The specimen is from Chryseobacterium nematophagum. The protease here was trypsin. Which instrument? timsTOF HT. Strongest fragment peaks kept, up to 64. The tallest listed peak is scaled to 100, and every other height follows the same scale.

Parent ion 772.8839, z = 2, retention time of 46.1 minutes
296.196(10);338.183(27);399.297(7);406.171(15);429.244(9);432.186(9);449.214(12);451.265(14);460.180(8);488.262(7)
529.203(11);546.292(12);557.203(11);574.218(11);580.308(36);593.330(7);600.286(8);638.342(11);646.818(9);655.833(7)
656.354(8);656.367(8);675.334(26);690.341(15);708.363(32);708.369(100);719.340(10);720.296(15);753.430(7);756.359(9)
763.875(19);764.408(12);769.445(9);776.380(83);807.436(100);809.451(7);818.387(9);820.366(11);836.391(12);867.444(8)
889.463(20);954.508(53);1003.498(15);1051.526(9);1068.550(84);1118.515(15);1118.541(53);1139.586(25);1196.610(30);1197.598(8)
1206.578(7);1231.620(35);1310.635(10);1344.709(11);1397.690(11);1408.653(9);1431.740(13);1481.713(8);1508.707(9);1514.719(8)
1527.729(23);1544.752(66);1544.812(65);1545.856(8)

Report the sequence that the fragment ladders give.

The precursor ion at m/z 772.8839 carries charge 2+, so its neutral mass is 1543.753 Da.

We read the y series from the C-terminus, starting from water plus a proton (19.018):
y2 338.183: +319.165 = a gap that may be R + Y (this step gives no order)
y3 451.265: +113.082 = L/I
y4 580.308: +129.043 = E
y5 708.369: +128.061 = Q
y6 807.436: +99.067 = V
y7 954.508: +147.072 = F
y8 1068.550: +114.042 = N
y9 1139.586: +71.036 = A
y10 1196.610: +57.024 = G
y11 1310.635: +114.025 = N
From the end of the y ladder to the whole peptide (MH+): 234.13 = a gap that may be H + P (this step gives no order)

The steps fix {234.13}NGANFVQEL{319.165}, where a mass stands for residues that they leave open. Any L could be I.

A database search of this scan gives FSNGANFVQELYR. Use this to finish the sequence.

234.13: FS, 234.100 by calculation
319.165: YR, 319.164 by calculation
The peptide's calculated mass is 1543.742 Da.

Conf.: confident, 99%
Peak labels: 338.183 [y2] | 451.265 [y3] | 580.308 [y4] | 708.369 [y5] | 807.436 [y6] | 954.508 [y7] | 1068.550 [y8] | 1139.586 [y9] | 1196.610 [y10] | 1310.635 [y11] | 655.833 [y11^2] | 1397.690 [y12] | 406.171 [b4] | 1051.526 [y8-17] | 646.818 [y11-18^2] | 690.341 [y12-18^2] | 460.180 [b5-17] | 574.218 [b6-17] | 820.366 [b8-17] | 763.875 [parent-18^2] | 1544.752 [parent]
Likely co-fragmented peptide: ISLLDNITEGENVK (2+, m/z 772.92): 546.292 [y5] | 656.367 [b6] | 675.334 [y6] | 769.445 [b7] | 776.380 [y7] | 889.463 [y8] | 1118.541 [y10] | 1231.620 [y11] | 1344.709 [y12] | 1431.740 [y13]